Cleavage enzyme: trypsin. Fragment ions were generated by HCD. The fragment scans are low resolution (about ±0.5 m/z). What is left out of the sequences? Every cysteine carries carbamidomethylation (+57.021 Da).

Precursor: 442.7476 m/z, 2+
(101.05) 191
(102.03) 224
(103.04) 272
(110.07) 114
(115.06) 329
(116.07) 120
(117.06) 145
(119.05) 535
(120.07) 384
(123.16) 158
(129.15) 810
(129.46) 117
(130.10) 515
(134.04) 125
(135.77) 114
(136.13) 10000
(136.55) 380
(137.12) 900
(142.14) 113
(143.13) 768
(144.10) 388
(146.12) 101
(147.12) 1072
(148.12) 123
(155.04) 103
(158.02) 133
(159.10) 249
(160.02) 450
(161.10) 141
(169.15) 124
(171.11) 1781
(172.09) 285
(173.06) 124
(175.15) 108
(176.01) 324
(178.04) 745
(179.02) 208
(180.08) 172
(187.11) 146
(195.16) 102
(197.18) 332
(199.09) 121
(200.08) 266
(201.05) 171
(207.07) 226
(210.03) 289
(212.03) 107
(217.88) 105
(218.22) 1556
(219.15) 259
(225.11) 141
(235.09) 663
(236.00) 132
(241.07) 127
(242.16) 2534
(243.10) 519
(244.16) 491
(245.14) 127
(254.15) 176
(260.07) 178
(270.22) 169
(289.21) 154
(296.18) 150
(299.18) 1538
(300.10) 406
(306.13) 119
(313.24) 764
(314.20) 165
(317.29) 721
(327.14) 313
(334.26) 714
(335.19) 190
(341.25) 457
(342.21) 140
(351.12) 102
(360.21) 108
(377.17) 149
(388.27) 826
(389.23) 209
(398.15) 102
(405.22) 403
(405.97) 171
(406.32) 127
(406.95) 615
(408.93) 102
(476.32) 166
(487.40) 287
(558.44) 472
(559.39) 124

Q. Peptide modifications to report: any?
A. Modifications to report: none.

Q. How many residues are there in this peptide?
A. The peptide is 8 residues long.

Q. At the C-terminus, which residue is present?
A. That is lysine (K).

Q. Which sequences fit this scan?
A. YYAVAVAK
Match confidence: 0.99
Close rivals: n/a

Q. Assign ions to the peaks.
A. 129.15 = y1-H2O | 147.12 = y1 | 218.22 = y2 | 299.18 = a2 | 317.29 = y3 | 327.14 = b2 | 388.27 = y4 | 389.23 = y4 isotope | 487.40 = y5 | 558.44 = y6 | 559.39 = y6 isotope

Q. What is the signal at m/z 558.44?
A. The signal at m/z 558.44 corresponds to y6, namely the last 6 residues (AVAVAK), charge 1+.